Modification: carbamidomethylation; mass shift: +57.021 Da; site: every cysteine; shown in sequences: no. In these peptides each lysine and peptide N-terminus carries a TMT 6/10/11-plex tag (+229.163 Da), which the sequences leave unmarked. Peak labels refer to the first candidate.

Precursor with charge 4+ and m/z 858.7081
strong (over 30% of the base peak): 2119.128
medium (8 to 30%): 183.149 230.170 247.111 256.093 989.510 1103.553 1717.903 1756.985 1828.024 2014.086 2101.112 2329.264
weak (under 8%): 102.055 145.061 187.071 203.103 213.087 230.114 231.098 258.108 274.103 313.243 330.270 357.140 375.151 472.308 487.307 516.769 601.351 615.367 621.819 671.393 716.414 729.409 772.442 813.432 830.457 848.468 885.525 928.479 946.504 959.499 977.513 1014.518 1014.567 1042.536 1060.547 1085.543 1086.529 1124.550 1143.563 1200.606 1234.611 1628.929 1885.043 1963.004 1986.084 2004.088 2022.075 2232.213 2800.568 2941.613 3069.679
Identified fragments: -
Possible sequences: unidentified

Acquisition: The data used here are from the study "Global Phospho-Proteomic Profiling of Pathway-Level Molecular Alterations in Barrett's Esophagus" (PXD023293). In terms of species, the sample is from Homo sapiens. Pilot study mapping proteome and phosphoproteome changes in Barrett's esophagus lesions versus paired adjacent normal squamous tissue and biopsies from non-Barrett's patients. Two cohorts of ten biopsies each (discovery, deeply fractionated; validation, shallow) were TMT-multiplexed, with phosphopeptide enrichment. The digesting enzyme was trypsin. The spectra were recorded on Q Exactive HF-X. Where isotope peaks gave a fragment's charge, it was converted to its singly charged m/z.